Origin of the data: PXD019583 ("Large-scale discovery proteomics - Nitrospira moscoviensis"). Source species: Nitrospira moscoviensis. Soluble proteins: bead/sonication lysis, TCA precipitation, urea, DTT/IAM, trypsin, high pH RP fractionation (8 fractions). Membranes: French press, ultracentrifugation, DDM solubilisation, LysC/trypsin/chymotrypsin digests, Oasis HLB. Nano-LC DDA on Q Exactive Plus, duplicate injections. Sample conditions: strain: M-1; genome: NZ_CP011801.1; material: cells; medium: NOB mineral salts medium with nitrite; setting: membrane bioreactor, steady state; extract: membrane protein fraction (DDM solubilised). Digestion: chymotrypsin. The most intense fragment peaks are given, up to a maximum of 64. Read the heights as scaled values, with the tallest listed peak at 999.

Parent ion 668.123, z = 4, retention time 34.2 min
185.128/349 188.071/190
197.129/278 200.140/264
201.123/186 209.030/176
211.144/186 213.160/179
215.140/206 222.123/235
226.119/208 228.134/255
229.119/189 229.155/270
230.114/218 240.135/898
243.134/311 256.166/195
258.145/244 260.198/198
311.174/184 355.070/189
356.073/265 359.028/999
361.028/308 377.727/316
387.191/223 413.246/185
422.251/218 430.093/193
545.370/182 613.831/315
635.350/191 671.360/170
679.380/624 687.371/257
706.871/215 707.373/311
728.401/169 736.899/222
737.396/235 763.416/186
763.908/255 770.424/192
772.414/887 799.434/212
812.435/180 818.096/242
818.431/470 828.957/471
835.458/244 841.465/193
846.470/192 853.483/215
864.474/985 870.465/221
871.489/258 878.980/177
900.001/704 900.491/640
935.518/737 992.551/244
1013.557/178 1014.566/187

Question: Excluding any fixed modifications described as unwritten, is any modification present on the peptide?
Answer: No modification to report.

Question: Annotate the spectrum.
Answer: 260.198 = y2, 545.370 = y5, 679.380 = y12^2, 736.899 = y13^2, 772.414 = y14^2, 828.957 = y15^2, 864.474 = y16^2, 900.001 = y17^2, 935.518 = y18^2, 258.145 = b2, 387.191 = b3, 687.371 = b6, 871.489 = b8, 1013.557 = b10, 635.350 = y11-NH3^2, 763.416 = y14-H2O^2, 763.908 = y14-NH3^2, 240.135 = b2-H2O, 853.483 = b8-H2O, 185.128 = internal AI, 197.129 = internal LT-H2O, 200.140 = internal AK, 201.123 = internal DL-CO, 215.140 = internal LT, 229.119 = internal DL, 256.166 = internal AIA, 737.396 = y13^2 iso1, 1014.566 = b10 iso1

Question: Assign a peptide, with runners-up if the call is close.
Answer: EKEKTAIAAALADAENRARDLTAKL [secure]

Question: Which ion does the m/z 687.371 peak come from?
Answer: The signal at m/z 687.371 corresponds to b6, namely the first 6 residues (EKEKTA), charge 1+.

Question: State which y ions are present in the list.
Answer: y2, y5, y12, y13, y14, y15, y16, y17 and y18.

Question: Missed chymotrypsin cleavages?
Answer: 2, located after L11 and L21.

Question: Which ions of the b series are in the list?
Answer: b2, b3, b6, b8 and b10.